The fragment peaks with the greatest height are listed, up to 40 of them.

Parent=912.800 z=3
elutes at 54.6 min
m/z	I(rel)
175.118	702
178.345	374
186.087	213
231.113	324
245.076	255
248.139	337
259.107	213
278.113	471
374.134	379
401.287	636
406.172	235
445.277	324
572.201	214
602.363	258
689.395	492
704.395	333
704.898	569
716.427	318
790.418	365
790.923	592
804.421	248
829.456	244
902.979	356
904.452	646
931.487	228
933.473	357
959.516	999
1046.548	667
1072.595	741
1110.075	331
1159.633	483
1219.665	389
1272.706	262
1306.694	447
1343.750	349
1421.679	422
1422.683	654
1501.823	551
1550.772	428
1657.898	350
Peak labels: 175.118 [y1]; 689.395 [y6]; 804.421 [y7]; 933.473 [y8]; 1046.548 [y9]; 1159.633 [y10]; 1272.706 [y11]; 1343.750 [y12]; 1501.823 [y14]; 1657.898 [y16]; 829.456 [y16++]; 278.113 [b2]; 406.172 [b4]
Peptide call: YNAGIGFNNQGVSAALILEDKGESLR (0.90)
Mods: none
Monoisotopic mass: 2735.3879 Da
Bond coverage: 12 of 25
Protein: Mitochondrial outer membrane protein porin 4 (VDAC4, Q9FKM2)
Protein positions: 158-183
Taxon: Arabidopsis thaliana
Apparently also in the isolation window: QFDESFINESAINAIK [z=2] - 445.277 [y4]; 716.427 [y7]; 959.516 [y9]; 1072.595 [y10]; 1219.665 [y11]; 1306.694 [y12]; 1550.772 [y14]

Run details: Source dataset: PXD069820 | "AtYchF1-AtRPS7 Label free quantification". Material from Arabidopsis thaliana was analysed. Conditions of this sample: material: whole seedlings; time: 11 days old. The protein sample was treated with trypsin for digestion. Spectra were acquired by HCD fragmentation; the instrument was Orbitrap Fusion Lumos.